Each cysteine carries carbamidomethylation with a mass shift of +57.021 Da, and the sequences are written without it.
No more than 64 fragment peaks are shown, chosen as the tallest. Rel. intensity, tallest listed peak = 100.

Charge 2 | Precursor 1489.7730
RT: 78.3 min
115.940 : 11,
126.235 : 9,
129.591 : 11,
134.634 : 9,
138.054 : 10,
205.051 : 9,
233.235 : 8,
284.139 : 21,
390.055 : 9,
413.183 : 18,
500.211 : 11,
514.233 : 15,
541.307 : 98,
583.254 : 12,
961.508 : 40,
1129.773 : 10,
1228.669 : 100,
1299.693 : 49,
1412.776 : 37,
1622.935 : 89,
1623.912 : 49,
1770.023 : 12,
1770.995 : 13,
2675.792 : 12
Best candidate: VSPWETSTSSFFPILAPAVGSYLPPTAR
ID confidence: 90%
Modifications: none; Elemental formula: C140H208N32O40; Precursor mass error: +3.0 ppm; Bond coverage: 7 of 27; Protein: Protein mono-ADP-ribosyltransferase PARP4 (PARP4, Q9UKK3); Protein's organism: Homo sapiens; Observed mass: 2977.531 Da; Order not fixed by the main ion series: V1-F11, P13-I14, P17-V19, G20-L23, P24-R28
Peak identities: [(284.139, "int(PW)"), (413.183, "int(PWE)"), (500.211, "int(SPWE)"), (541.307, "y5"), (961.508, "y9"), (1228.669, "y12"), (1299.693, "y13"), (1412.776, "y14"), (1622.935, "y16"), (1770.023, "y17")]

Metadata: Derived from Homo sapiens. Protein cleavage by trypsin. The spectra were recorded on Q Exactive HF.